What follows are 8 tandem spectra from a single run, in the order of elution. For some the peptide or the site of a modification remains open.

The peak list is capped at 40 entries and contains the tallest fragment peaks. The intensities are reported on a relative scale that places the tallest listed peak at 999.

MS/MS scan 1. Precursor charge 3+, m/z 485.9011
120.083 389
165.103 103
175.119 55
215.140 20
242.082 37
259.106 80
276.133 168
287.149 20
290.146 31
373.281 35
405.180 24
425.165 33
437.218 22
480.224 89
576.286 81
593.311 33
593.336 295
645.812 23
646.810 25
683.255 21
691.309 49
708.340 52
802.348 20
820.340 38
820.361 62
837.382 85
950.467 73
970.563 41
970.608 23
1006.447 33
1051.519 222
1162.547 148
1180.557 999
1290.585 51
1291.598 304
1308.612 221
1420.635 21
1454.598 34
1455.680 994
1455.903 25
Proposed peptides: no reliable match

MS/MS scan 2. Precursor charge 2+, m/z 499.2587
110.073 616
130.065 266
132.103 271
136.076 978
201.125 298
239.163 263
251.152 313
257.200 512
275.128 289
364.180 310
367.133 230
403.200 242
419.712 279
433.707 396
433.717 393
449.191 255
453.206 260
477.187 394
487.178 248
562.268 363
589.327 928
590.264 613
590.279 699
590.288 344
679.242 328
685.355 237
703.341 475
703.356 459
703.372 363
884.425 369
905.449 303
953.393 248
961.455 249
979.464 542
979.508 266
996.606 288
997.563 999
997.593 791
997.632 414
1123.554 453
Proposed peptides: {"LSDHHIYL": "fairly confident, 95%"}
Modifications: none
Intensity explained: 30%
Taxon: Homo sapiens
Identified fragments: 110.073 imm H | 132.103 y1+ | 136.076 imm Y | 201.125 b2+ | 433.707 b7++ | 453.206 b4+ | 477.187 int SDHH | 590.264 b5+ | 685.355 b6-H2O+ | 703.356 b6+ | 884.425 y7+

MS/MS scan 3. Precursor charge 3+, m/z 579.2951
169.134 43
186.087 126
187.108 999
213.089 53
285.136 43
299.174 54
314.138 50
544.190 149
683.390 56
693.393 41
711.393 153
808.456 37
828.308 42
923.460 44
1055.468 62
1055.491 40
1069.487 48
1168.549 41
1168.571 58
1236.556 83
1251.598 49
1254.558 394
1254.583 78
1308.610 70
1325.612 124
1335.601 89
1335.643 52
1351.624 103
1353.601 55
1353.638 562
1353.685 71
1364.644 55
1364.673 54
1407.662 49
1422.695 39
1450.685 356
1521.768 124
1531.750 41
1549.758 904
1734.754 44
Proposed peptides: {"GQLKFHPDTDDVPVPA": "confident, 99%"}
Modifications: none
Intensity explained: 70%
Taxon: Homo sapiens
Identified fragments: 186.087 b2+ | 187.108 y2+ | 285.136 int FH | 299.174 b3+ | 544.190 int PDTDD | 693.393 b6-H2O+ | 711.393 b6+ | 808.456 b7+ | 923.460 b8+ | 1236.556 b11-H2O+ | 1254.583 b11+ | 1335.643 b12-H2O+ | 1353.638 b12+ | 1422.695 a13+ | 1450.685 b13+ | 1521.768 a14+ | 1531.750 b14-H2O+ | 1549.758 b14+

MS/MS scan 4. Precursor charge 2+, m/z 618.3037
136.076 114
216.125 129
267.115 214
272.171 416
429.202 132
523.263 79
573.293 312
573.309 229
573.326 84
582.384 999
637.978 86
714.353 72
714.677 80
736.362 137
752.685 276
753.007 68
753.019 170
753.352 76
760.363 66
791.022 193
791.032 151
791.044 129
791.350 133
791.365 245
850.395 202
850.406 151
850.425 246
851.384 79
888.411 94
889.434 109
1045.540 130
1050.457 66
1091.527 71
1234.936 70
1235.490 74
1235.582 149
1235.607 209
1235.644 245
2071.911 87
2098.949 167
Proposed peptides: unidentified

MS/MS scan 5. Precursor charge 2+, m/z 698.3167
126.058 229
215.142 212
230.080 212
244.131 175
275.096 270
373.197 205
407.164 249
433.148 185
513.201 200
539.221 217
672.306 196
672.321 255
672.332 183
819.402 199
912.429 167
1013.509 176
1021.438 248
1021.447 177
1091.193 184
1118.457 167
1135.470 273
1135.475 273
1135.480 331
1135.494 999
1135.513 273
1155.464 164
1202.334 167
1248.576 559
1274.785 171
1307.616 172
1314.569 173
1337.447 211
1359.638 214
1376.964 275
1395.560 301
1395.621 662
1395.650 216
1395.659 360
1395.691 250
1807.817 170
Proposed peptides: {"KDEIGEFSDNIE": "fairly confident, 90%"}
Modifications: none
Intensity explained: 26%
Taxon: Homo sapiens
Identified fragments: 244.131 b2+ | 672.321 b6+ | 1021.447 b9+ | 1118.457 b10-NH3+ | 1135.480 y10-NH3+ | 1135.494 b10+ | 1248.576 b11+

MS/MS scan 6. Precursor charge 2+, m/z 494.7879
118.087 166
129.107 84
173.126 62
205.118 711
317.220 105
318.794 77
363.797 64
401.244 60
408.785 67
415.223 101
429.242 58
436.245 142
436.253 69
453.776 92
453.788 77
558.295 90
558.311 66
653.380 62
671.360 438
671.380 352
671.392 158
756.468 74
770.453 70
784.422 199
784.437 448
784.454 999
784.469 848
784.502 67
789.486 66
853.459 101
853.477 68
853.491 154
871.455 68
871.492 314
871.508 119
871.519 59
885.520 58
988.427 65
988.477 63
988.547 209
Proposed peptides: {"KQVSDLISV": "leaning, 75%"}
Identified fragments: 118.087 y1+ | 205.118 y2+ | 415.223 int VSDL | 436.245 b8++ | 558.295 b5+ | 671.380 b6+ | 756.468 a7+ | 784.454 b7+ | 853.477 b8-H2O+ | 871.492 b8+

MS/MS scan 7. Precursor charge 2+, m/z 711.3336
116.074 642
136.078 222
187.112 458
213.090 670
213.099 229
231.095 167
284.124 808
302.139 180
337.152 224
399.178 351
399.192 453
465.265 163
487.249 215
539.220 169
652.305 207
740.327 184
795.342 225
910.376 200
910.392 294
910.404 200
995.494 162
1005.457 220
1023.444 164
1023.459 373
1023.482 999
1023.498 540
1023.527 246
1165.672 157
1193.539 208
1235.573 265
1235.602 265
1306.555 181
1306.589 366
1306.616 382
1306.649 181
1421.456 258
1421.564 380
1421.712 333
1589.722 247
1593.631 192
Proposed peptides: {"KDQPYYDIPDAP": "fairly confident, 90%"}
Modifications: none
Intensity explained: 39%
Taxon: Homo sapiens
Identified fragments: 136.078 imm Y | 187.112 y2+ | 284.124 y3-H2O+ | 302.139 y3+ | 399.192 y4+ | 539.220 int PYYD | 652.305 int PYYDI | 910.392 b7+ | 995.494 a8+ | 1005.457 b8-H2O+ | 1023.482 b8+ | 1235.573 b10+ | 1306.589 b11+

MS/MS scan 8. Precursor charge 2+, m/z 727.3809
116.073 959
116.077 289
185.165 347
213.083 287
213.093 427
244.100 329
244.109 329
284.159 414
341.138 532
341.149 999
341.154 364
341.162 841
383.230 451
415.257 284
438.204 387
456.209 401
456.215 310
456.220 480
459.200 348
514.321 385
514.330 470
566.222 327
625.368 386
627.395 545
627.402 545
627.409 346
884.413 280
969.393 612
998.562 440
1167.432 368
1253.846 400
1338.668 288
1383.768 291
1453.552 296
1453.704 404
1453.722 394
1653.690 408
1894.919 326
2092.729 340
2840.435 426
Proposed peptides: {"LVSTLIQDQPDQP": "fairly confident, 85%"}
Modifications: none
Intensity explained: 25%
Taxon: Homo sapiens
Identified fragments: 185.165 a2+ | 341.149 y3-H2O+ | 383.230 b4-H2O+ | 415.257 int STLI | 438.204 y4-H2O+ | 456.209 y4+ | 514.321 b5+ | 627.409 b6+ | 998.562 b9+ | 1338.668 b12+

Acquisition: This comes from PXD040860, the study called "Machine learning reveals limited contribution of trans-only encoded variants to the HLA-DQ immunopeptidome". Sample source (organism): Homo sapiens. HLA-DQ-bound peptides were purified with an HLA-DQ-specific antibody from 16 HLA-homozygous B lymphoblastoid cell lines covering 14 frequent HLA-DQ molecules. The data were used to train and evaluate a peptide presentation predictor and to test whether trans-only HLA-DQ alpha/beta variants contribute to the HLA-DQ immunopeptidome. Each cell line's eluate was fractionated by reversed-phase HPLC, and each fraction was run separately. Experimental condition: run type: fraction series; strain: IHW09084; material: HLA-homozygous B lymphoblastoid cells; medium: RPMI with 15% fetal bovine serum and sodium pyruvate; extract: HLA-DQ-bound peptides (SPVL3 antibody affinity eluate); fraction: RP-HPLC fraction 20. No protease was added before measurement. Acquisition was done on TripleTOF 5600.